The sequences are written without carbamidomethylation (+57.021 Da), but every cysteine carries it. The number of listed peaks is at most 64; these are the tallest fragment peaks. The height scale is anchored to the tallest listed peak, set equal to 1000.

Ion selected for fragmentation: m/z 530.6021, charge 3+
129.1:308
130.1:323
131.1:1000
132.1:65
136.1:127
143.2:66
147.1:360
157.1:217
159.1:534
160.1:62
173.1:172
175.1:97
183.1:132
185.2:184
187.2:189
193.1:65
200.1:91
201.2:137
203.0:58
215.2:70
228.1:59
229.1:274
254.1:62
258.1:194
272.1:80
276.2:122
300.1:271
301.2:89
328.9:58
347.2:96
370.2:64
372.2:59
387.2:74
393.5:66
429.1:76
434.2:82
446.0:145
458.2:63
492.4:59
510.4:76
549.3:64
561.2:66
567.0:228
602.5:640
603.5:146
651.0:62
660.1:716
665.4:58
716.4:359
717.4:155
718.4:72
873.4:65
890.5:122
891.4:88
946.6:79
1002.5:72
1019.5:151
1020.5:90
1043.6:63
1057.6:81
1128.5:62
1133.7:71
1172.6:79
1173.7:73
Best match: SALDALENRWSAEK
Probability correct: 99%
Runners-up: nothing close
Modifications: none
Chemical formula: C68H108N20O24
Theoretical neutral mass: 1588.7845 Da
Precursor error: -0.0 ppm
Intensity explained: 56%
Bonds covered: 10 of 13
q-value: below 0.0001
From protein: Fatty acid synthase (MSMEI_4637, I7GCU8)
Protein positions: 2311-2324
Precursor neutral mass: 1588.784 Da
Order not shown by the fragments: S1-A2, N8-W10
Peak annotations:
129.1 → y1-H2O
130.1 → y1-NH3
131.1 → a2
147.1 → y1
254.1 → b3-H2O
258.1 → y2-H2O
272.1 → b3
276.2 → y2
347.2 → y3
387.2 → b4
434.2 → y4
446.0 → y7++
458.2 → b5
510.4 → y8++
567.0 → y9++
602.5 → y10++
651.0 → y11-H2O++
660.1 → y11++
716.4 → y12++
873.4 → y7-NH3
890.5 → y7
891.4 → y7 isotope
1002.5 → y8-NH3
1019.5 → y8
1020.5 → y8 isotope

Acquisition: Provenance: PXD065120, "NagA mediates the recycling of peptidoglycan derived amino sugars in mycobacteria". Sample: Mycolicibacterium smegmatis. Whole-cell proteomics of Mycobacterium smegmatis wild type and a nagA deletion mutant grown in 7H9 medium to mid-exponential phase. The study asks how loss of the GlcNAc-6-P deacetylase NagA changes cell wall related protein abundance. Recorded for this sample: material: whole cells; medium: Middlebrook 7H9; time: mid-exponential phase (OD600 0.8); genotype: wild type. Enzyme used for proteolysis: trypsin. MS/MS acquired on Orbitrap Fusion. The fragment scans are low resolution (about ±0.5 m/z).